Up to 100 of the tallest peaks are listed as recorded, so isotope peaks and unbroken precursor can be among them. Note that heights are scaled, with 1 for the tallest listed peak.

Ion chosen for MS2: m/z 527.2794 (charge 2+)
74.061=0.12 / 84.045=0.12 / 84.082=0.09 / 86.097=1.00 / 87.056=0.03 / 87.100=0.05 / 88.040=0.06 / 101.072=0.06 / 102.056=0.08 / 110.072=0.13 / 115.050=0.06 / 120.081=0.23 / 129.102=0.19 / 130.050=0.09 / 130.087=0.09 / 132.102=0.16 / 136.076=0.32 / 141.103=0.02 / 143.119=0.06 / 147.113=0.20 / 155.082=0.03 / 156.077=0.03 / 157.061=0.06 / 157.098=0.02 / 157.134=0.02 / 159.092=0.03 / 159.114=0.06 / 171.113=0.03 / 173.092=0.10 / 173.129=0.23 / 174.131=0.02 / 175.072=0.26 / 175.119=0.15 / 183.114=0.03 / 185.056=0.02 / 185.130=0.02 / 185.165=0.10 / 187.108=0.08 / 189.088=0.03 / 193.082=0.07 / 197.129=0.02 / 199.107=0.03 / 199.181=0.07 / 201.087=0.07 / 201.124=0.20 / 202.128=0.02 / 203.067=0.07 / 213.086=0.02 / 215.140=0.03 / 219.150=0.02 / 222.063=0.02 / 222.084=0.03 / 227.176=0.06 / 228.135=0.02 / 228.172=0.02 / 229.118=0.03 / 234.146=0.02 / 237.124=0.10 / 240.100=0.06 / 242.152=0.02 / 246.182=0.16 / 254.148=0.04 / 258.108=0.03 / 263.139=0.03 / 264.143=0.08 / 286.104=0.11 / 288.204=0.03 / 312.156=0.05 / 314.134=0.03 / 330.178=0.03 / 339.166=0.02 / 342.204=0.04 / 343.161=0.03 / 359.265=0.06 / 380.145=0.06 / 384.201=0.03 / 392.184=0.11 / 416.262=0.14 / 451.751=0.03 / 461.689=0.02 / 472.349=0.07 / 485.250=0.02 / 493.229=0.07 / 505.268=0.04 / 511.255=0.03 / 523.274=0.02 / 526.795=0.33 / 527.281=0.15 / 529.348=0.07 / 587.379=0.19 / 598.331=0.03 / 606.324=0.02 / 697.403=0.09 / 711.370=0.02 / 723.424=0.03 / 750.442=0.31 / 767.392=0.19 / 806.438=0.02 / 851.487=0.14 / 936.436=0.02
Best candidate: DSTYDLIVK, probability 99%
Mods: none | Formula: C47H76N10O17 | Mass error: +5.0 ppm | Explained intensity: 47% | Bonds covered: 7 of 8 | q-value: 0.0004 | Species: Sordaria macrospora | Order not shown by the fragments: D1-S2
Peak assignments: 147.113 = y1; 246.182 = y2; 359.265 = y3; 472.349 = y4; 587.379 = y5; 750.442 = y6; 851.487 = y7; 203.067 = b2; 129.102 = y1-18; 130.087 = y1-17; 228.172 = y2-18; 185.056 = b2-18; 286.104 = b3-18; 88.040 = a1; 175.072 = a2; 527.281 = precursor^2; 342.204 = int(DLI); 380.145 = int(TYD); 392.184 = int(YDL); 493.229 = int(TYDL); 505.268 = int(YDLI); 74.061 = immonium T; 84.082 = immonium K-17; 86.097 = immonium L/I; 136.076 = immonium Y; 87.100 = immonium L/I isotope

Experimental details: Sampled organism(s): Sordaria macrospora. Mycelium grown 3 d in liquid BMM; anti-TagRFP-T immunoprecipitation on Protein G Dynabeads; SDS-PAGE, lanes cut into 4 pieces, tryptic in-gel digestion, C18 StageTips; nanoLC C18 94 min gradient, Q Exactive HF, top10 HCD DDA; MaxQuant LFQ. Recorded for this sample: material: mycelium; medium: biomalt maize medium (BMM), liquid; time: 3 days growth; extract: anti-TagRFP-T pulldown, in-gel tryptic digest. The proteins underwent trypsin digestion. Mass spectrometer used: Q Exactive HF. Charge deconvolution was applied to those fragments whose charge was readable.